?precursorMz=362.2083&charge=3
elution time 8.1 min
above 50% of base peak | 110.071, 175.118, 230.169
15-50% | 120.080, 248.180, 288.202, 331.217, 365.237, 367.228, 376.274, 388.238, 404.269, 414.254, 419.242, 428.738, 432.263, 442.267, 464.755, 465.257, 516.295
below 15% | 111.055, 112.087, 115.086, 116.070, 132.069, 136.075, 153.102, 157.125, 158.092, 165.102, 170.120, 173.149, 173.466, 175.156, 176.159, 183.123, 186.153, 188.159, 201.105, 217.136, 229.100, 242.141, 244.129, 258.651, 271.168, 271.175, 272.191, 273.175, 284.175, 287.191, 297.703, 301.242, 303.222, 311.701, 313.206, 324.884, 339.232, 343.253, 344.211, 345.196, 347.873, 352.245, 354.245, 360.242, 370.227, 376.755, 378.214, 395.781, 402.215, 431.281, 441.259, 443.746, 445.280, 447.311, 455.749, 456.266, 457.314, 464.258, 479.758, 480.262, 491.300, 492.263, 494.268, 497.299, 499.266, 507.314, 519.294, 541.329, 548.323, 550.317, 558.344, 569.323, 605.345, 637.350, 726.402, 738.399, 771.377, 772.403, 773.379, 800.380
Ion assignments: immonium H (110.07), cleaved tag (230.17), y1 (175.12), b2 (432.26), y4 (516.30), y3 (419.24), b1 (331.22), b2-H2O (414.25), a2 (404.27), y2 (288.20), y1-NH3 (158.09), a3 (541.33), y4++ (258.65), a1 (303.22), y4-NH3 (499.27), immonium R-NH3 (112.09), b3 (569.32), y2-NH3 (271.18), y3-NH3 (402.22), b6++ (455.75)
Ranked matches:
1. (+229.16)-TTHPMIR, secure
Modified residues: a TMT 6/10/11-plex tag on the N-terminus; Theoretical neutral mass: 1083.6062 Da; Precursor mass error: -2.9 ppm; Share of listed intensity explained: 47%; Backbone bonds with an ion: 6 of 6; Observed mass: 1083.603 Da; Residues the ladder does not order: none

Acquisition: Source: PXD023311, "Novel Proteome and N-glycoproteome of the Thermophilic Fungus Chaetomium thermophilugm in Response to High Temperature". This one is from Thermochaetoides thermophila. Recorded for this sample: strain: CGMCC 3.17990; material: mycelium; medium: CCM medium; time: 3 days growth; temperature: 30, 50 and 55 °C mixed in one TMT set; fraction: 18. The protease here was trypsin. Spectra were acquired by HCD fragmentation; the instrument was Q Exactive Plus.